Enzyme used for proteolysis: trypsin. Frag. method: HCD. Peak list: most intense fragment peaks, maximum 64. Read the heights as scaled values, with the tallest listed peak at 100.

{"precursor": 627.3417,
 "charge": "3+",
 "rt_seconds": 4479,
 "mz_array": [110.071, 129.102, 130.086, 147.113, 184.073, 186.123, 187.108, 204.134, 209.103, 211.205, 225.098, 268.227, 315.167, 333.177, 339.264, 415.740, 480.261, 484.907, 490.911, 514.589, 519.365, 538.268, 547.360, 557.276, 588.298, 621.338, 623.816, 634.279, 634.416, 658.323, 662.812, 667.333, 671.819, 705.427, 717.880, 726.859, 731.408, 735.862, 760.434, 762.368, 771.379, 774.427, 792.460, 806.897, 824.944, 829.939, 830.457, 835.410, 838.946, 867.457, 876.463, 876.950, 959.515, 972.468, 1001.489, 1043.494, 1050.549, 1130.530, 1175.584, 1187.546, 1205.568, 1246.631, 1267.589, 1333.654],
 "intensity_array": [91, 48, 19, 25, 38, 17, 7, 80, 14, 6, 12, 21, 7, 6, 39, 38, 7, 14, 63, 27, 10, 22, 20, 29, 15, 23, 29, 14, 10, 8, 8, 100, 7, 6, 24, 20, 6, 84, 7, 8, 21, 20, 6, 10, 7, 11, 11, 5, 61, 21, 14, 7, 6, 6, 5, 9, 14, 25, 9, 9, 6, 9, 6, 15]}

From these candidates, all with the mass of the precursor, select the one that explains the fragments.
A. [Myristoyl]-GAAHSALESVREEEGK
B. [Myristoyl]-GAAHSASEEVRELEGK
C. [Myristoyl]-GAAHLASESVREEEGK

Answer: B, [Myristoyl]-GAAHSASEEVRELEGK.

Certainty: high
Assigned peaks: imm H (110.071); y1-H2O (129.102); y1-NH3 (130.086); y1 (147.113); y2-H2O (186.123); y2-NH3 (187.108); y2 (204.134); AH internal (209.103); HS internal (225.098); b1 (268.227); y3-H2O (315.167); y3 (333.177); b2 (339.264); y7++ (415.740); y8++ (480.261); y13+++ (490.911); y14+++ (514.589); a4 (519.365); y15+++ (538.268); b4 (547.360); y10++ (588.298); prec-H2O+++ (621.338); y11++ (623.816); y12-H2O++ (658.323); y12++ (667.333); b6 (705.427); b12++ (717.880); y13-H2O++ (726.859); y6 (731.408); y13++ (735.862); y14-H2O++ (762.368); y14++ (771.379); b13++ (774.427); b7 (792.460); y15++ (806.897); b14-H2O++ (829.939); b14++ (838.946); b15++ (867.457); y8 (959.515); b9 (1050.549); y10 (1175.584); y11 (1246.631); y12 (1333.654)